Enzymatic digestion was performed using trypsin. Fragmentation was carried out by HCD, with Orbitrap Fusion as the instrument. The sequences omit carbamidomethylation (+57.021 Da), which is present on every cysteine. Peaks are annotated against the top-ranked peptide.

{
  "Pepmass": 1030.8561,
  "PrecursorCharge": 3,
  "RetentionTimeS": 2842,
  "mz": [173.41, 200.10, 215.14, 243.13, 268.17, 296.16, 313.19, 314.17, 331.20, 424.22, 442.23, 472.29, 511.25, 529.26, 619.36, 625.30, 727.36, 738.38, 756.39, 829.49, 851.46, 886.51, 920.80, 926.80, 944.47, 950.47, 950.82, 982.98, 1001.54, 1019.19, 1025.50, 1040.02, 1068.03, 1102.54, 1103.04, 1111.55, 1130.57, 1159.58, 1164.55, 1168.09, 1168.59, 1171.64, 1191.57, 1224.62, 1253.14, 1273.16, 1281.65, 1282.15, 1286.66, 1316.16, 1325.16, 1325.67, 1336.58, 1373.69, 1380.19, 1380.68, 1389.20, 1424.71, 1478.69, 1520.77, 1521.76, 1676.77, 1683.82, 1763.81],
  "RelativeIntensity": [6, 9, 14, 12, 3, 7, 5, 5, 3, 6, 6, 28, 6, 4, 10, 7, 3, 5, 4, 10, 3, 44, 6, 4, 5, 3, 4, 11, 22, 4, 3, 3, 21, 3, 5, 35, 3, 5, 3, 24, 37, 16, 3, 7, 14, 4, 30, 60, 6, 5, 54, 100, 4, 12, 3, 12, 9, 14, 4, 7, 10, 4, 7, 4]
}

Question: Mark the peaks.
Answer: y4+ (472.29), y5+ +F (619.36), y7+ +PL (829.49), y8+ +G (886.51), y9+ +D (1001.54), y11+ +GL (1171.64), y12+ +D (1286.66), y13+ +S (1373.69), y14+ +F (1520.77), y15+ +Y (1683.82), y18++ +GSH (982.98), y20++ +GL (1068.03), y21++ +S (1111.55), y22++ +L (1168.09), y23++ +L (1224.62), y24++ +G (1253.14), y25++ +G (1281.65), y26++ +S (1325.16), y27++ +Q (1389.20), y28++ +A (1424.71), b2+ +EL (243.13), b3+ +A (314.17), b4+ +Q (442.23), b5+ +S (529.26), b8+ +GGL (756.39), b22++ (1103.04), y21-H2O++ (1102.54), y22-NH3++ (1159.58), y25-NH3++ (1273.16), y26-H2O++ (1316.16), y27-H2O++ (1380.19), y27-NH3++ (1380.68), b3-H2O+ (296.16), b4-H2O+ (424.22), b5-H2O+ (511.25), b7-H2O+ (625.30), b8-H2O+ (738.38), b9-H2O+ (851.46), a2+ (215.14), int AQ (200.10), int GPL (268.17), int LAQ (313.19), y22++ iso1 (1168.59), y25++ iso1 (1282.15), y26++ iso1 (1325.67), y14+ iso1 (1521.76)

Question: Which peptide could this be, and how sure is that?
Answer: ELAQSGGLLSGLGSHYFSDGLDGPLFPLSR, probability 99%

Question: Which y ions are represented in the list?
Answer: y4, y5, y7, y8, y9, y11, y12, y13, y14, y15, y18, y20, y21, y22, y23, y24, y25, y26, y27 and y28.

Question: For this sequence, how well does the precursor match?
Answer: Using the theoretical m/z of 1030.8559, one obtains an error of +0.2 ppm.

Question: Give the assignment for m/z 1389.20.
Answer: The signal at m/z 1389.20 is annotated y27++: the last 27 residues (QSGGLLSGLGSHYFSDGLDGPLFPLSR), charge 2+.

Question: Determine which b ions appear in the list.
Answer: b2, b3, b4, b5, b8 and b22.